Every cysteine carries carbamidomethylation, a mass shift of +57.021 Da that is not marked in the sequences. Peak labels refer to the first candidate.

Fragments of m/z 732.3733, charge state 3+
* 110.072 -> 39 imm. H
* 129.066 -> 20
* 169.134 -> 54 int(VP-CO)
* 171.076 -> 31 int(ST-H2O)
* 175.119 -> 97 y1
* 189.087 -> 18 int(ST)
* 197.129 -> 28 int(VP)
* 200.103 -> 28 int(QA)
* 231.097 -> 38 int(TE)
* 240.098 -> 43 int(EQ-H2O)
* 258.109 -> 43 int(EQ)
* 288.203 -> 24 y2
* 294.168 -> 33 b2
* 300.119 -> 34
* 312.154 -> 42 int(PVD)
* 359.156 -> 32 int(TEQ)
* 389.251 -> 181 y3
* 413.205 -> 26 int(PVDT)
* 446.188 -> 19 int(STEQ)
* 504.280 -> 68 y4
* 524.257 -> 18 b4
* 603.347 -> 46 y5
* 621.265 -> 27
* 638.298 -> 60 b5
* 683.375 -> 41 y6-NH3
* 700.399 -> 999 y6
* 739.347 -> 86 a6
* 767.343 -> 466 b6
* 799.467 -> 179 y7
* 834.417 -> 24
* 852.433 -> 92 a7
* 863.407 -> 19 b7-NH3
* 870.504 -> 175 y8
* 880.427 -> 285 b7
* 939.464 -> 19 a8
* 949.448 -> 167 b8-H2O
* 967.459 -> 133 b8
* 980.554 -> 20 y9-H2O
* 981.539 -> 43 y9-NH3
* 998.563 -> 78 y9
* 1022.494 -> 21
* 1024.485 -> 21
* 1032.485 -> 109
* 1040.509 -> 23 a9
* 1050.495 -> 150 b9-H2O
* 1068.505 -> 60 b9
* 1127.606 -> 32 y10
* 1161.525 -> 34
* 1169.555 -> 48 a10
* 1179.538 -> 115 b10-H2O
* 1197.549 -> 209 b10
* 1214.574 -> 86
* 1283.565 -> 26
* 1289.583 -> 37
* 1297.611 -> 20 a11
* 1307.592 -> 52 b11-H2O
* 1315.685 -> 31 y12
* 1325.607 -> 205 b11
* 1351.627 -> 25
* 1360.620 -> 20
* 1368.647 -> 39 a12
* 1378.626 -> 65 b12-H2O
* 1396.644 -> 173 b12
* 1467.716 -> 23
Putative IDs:
#1 HRTENEISTEQAVPVDTLR, 0.99
Mods: none | Molecular formula: C91H151N29O34 | Mass error: +0.1 ppm | Bonds covered: 16 of 18 | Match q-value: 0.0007 | Taxon: Spodoptera frugiperda | Measured neutral mass: 2194.098 Da

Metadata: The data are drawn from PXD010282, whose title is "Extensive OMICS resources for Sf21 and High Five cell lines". The study's record names Spodoptera frugiperda and Trichoplusia ni. The sample: strain: Sf21; material: cells; extract: tryptic peptides, high pH reversed-phase prefractionated; method: MaxQuant Andromeda peak list, HCD FTMS. enzyme=trypsin. The peak lists were processed by MaxQuant, which moves fragments of known charge to their 1+ m/z.